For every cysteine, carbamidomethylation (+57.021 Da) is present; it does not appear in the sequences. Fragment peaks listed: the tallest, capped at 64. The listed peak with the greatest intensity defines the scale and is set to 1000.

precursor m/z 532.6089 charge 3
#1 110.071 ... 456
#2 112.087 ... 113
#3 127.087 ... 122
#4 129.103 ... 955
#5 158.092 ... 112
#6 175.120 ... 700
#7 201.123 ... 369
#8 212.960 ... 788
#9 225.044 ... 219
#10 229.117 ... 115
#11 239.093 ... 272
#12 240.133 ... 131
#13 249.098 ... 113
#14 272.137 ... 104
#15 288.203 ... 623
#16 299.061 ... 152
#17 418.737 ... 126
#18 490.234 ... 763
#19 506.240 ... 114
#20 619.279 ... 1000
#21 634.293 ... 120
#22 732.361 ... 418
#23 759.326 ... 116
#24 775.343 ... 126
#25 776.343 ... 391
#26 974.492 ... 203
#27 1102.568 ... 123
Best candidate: VEQHKEIIESNNR (prob. 0.99)
Modified residues: none; Calculated monoisotopic mass: 1594.8063 Da; Precursor error: -0.9 ppm; Bonds covered: 7 of 12; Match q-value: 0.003; Source protein: SMC hinge domain-containing protein (DPMN_168913, A0A9D4F629); Protein positions: 262-274; Taxon: Dreissena polymorpha; Precursor neutral mass: 1594.805 Da; Order not fixed by the main ion series: V1-E2, Q3-H4, E6-I7, S10-N12
Marked peaks:
- 619.279: y5
- 490.234: y4
- 175.120: y1
- 110.071: immonium H
- 732.361: y6
- 201.123: a2
- 974.492: y8
- 1102.568: y9
- 229.117: b2
- 112.087: immonium R-NH3
- 158.092: y1-NH3
- 272.137: y2-NH3

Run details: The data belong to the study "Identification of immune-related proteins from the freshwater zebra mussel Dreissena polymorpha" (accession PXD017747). The biological material was derived from Dreissena polymorpha. The protease here was trypsin. Measured on Q Exactive HF.